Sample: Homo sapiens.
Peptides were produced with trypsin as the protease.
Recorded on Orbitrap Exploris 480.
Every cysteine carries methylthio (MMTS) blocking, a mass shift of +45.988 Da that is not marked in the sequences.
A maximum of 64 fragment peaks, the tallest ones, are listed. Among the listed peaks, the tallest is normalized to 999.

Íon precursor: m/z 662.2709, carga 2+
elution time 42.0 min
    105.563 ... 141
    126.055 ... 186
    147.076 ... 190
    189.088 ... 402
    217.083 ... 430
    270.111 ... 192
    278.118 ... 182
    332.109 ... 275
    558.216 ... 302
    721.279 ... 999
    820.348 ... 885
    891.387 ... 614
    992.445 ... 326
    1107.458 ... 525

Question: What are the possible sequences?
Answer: SEDTAVYYCAR, 99%

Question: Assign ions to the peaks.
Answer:
- 558.216: y4+
- 721.279: y5+ +Y
- 820.348: y6+ +V
- 891.387: y7+ +A
- 1107.458: y9+ +DT
- 217.083: b2+ +SE
- 332.109: b3+ +D
- 189.088: a2+

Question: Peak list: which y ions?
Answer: y4, y5, y6, y7 and y9.

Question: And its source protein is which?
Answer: Immunoglobulin heavy variable 1-69D (IGHV1-69D, A0A0B4J2H0), residues 107 to 117; the same sequence is also encoded elsewhere (other genes: 4).